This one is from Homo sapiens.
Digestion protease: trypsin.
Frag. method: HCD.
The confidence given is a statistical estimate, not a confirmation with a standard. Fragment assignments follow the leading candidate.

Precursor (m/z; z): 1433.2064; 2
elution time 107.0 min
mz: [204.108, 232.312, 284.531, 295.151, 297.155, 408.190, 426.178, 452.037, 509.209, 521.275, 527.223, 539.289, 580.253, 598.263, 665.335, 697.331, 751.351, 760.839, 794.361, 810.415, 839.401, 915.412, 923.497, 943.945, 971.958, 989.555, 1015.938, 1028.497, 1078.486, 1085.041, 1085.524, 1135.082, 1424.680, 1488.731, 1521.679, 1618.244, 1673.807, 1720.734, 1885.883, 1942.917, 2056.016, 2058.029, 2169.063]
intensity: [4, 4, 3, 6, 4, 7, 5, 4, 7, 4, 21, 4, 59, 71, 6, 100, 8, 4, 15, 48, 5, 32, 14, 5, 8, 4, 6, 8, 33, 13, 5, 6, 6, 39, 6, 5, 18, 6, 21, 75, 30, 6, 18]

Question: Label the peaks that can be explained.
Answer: 408.190: y3 | 521.275: y4 | 915.412: y7 | 1078.486: y8 | 1488.731: y12 | 1673.807: y14 | 1885.883: y16 | 1942.917: y17 | 971.958: y17(2+) | 2056.016: y18 | 1028.497: y18(2+) | 2169.063: y19 | 1085.041: y19(2+) | 426.178: b3 | 527.223: b4 | 598.263: b5 | 697.331: b6 | 810.415: b7 | 923.497: b8 | 509.209: b4-18 | 580.253: b5-18 | 1424.680: prec-17(2+)

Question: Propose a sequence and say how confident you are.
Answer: (pyro)-QWQTAVIIGPDGQPLTVYPC(cam)HIC(cam)TK
Reliability: very high, 99%

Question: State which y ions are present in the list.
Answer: y3, y4, y7, y8, y12, y14, y16, y17, y18 and y19.

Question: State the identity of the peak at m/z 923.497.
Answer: The peak at m/z 923.497 is the ion b8, which here means the first 8 residues (QWQTAVII), charge 1+.